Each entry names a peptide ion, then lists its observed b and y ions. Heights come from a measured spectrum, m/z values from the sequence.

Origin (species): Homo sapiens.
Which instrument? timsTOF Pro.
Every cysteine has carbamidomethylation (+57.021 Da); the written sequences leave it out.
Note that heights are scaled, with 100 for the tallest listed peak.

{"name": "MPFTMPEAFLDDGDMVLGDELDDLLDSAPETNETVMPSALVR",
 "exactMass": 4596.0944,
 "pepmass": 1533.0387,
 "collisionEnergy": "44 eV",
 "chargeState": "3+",
 "peaks": [[376.169, 23, "b3+"], [387.271, 12, "y3+"], [477.217, 24, "b4+"], [608.257, 22, "b5+"], [642.393, 100, "y6+"], [772.393, 35, "y14++"], [773.434, 73, "y7+"], [807.911, 31, "y15++"], [834.352, 21, "b7+"], [851.427, 18, "y16++"], [872.502, 15, "y8+"], [905.390, 18, "b8+"], [908.941, 22, "y17++"], [973.550, 12, "y9+"], [1052.458, 6, "b9+"], [1165.542, 17, "b10+"], [1258.115, 12, "y23++"], [1317.683, 6, "y12+"], [1344.139, 17, "y25++"], [1395.596, 13, "b12+"], [1450.216, 20, "y27++"], [1543.778, 12, "y14+"]]}

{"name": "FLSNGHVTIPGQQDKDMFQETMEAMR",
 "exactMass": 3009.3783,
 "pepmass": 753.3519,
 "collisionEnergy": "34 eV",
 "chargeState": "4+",
 "peaks": [[377.197, 96, "y3+"], [428.719, 59, "b8++"], [498.218, 72, "y8++"], [506.239, 69, "y4+"], [571.752, 57, "y9++"], [626.328, 61, "b12++"], [637.272, 93, "y10++"], [637.280, 73, "y5+"], [656.315, 37, "b6+"], [738.327, 81, "y6+"], [755.383, 43, "b7+"], [758.833, 74, "y12++"], [816.347, 38, "y13++"], [856.431, 38, "b8+"], [867.370, 52, "y7+"], [869.431, 81, "b16++"], [880.376, 8, "y14++"], [934.952, 43, "b17++"], [969.515, 100, "b9+"], [995.428, 62, "y8+"], [1008.486, 52, "b18++"], [1021.442, 60, "y17++"], [1072.515, 55, "b19++"], [1077.984, 52, "y18++"], [1128.508, 32, "y19++"], [1137.036, 33, "b20++"], [1187.560, 89, "b21++"]]}

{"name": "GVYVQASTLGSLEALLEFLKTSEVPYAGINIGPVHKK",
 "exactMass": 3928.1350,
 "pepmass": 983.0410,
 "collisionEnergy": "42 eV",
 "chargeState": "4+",
 "peaks": [[320.160, 68, "b3+"], [419.229, 77, "b4+"], [547.287, 9, "b5+"], [665.409, 78, "y6+"], [778.493, 100, "y7+"], [969.544, 62, "y18++"], [1062.642, 37, "y10+"], [1393.795, 53, "y13+"]]}

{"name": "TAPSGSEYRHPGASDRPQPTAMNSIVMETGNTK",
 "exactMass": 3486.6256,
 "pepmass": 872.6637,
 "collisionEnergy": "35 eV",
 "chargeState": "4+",
 "peaks": [[440.216, 100, "y8++"], [496.758, 69, "y9++"], [649.315, 52, "y6+"], [780.356, 70, "y7+"], [879.424, 42, "y8+"], [996.470, 73, "b19++"], [1045.504, 78, "y19++"], [1201.576, 58, "y23++"]]}

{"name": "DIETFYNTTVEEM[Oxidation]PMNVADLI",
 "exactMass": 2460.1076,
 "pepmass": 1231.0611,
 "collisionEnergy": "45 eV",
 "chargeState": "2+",
 "peaks": [[358.161, 83, "b3+"], [360.213, 72, "y3+"], [431.250, 70, "y4+"], [530.318, 66, "y5+"], [606.277, 75, "b5+"], [644.361, 66, "y6+"], [769.340, 61, "b6+"], [775.402, 53, "y7+"], [872.455, 48, "y8+"], [883.383, 75, "b7+"], [984.431, 25, "b8+"], [1019.490, 90, "y9+"], [1085.479, 49, "b9+"], [1148.533, 87, "y10+"], [1184.547, 48, "b10+"], [1277.575, 17, "y11+"], [1313.590, 71, "b11+"], [1376.644, 75, "y12+"], [1442.632, 100, "b12+"], [1477.691, 53, "y13+"], [1589.668, 39, "b13+"]]}

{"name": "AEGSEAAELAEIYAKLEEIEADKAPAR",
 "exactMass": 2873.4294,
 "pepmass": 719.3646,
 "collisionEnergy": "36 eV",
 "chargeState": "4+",
 "peaks": [[329.188, 73, "y6++"], [345.140, 76, "b4+"], [429.227, 57, "y8++"], [474.183, 70, "b5+"], [485.769, 68, "y9++"], [542.341, 100, "y5+"], [545.220, 92, "b6+"], [550.291, 80, "y10++"], [728.405, 85, "y7+"], [735.402, 82, "y13++"], [852.452, 59, "y15++"], [857.448, 62, "y8+"], [858.384, 100, "b9+"], [908.994, 69, "y16++"], [973.515, 69, "y17++"], [1009.034, 67, "y18++"], [1130.097, 46, "y20++"], [1165.616, 91, "y21++"], [1171.548, 97, "b12+"], [1228.617, 23, "y11+"], [1265.655, 49, "y23++"]]}